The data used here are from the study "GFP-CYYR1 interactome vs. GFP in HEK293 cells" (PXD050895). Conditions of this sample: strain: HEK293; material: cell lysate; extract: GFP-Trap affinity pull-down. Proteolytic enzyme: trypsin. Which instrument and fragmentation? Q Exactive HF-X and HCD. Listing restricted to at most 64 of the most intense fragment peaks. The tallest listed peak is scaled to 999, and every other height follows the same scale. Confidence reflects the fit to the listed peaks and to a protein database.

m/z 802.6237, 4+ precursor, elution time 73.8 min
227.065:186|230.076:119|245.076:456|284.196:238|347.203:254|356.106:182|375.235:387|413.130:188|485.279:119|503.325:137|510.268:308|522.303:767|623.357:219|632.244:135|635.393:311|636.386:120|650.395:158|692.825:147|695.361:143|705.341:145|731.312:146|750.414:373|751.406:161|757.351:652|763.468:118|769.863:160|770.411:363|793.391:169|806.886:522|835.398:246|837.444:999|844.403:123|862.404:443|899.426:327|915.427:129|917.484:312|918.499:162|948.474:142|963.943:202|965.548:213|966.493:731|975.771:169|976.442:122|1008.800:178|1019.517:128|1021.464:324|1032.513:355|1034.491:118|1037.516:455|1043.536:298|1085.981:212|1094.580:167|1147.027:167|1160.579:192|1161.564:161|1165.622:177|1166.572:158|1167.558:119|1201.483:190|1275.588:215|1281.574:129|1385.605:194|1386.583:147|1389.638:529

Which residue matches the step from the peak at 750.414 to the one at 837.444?
Delta = 87.030; match: serine (S) (residue mass 87.032).

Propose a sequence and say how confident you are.
KALVLDCHYPEDEVGQEDEAESDIFSIR
Conf.: 0.99
Other contenders: none in contention

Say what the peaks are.
837.44 (y7) | 522.30 (y4) | 966.49 (y8) | 757.35 (b13^2+) | 806.89 (b14^2+) | 245.08 (internal ED) | 1037.52 (y9) | 375.24 (y3) | 750.41 (y6) | 899.43 (b16^2+) | 1021.46 (b18^2+) | 635.39 (y5) | 510.27 (y9-H2O^2+) | 1043.54 (b9) | 835.40 (b15^2+) | 284.20 (internal ALV) | 1085.98 (b19^2+) | 963.94 (b17^2+) | 227.07 (internal ED-H2O) | 769.86 (y13^2+) | 1166.57 (y10) | 692.83 (b12^2+) | 948.47 (y8-H2O) | 1019.52 (y9-H2O)
Further peaks fit a co-eluting peptide: TINDQDFFLYTAR (2+, m/z 802.39): 347.20 (y3) | 917.48 (y7) | 1032.51 (y8) | 1160.58 (y9) | 1389.64 (y11)